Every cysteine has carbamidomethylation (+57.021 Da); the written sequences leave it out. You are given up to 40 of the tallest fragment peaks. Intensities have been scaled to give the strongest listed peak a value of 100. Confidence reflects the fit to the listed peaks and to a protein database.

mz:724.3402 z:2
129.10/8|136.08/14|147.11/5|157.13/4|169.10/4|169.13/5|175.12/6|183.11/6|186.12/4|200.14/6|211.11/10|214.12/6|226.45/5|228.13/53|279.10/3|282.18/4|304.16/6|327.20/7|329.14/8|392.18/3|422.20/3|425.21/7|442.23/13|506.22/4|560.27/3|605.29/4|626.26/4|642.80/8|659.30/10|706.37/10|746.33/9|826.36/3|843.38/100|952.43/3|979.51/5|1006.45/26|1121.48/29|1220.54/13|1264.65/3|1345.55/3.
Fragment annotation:
- Y immonium, 136.08
- y1, 175.12
- internal NV-CO, 186.12
- a2, 200.14
- b2-NH3, 211.11
- internal NV, 214.12
- b2, 228.13
- internal DY, 279.10
- y2, 304.16
- b3, 327.20
- internal NVD, 329.14
- y7^2, 422.20
- b4-NH3, 425.21
- b4, 442.23
- b5, 605.29
- y5, 659.30
- y6, 746.33
- y7-NH3, 826.36
- y7, 843.38
- y8, 1006.45
- y9, 1121.48
- y10, 1220.54
Peptide: LNVDYPSPEEER 0.99
Molecular formula: C62H94N16O24 | Calculated monoisotopic mass: 1446.6627 Da | Precursor mass error: +2.2 ppm | Matched intensity: 80% | Backbone bonds with an ion: 8 of 11 | Order not fixed by the main ion series: L1-N2, P8-E10

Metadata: Sample details: organism: Mycobacterium smegmatis; material: cell lysate immunoprecipitate; treatment: anti-FLAG pull-down; time: 12 h growth. Proteins were cut into peptides with trypsin. How were the spectra acquired? On orbitrap, using HCD.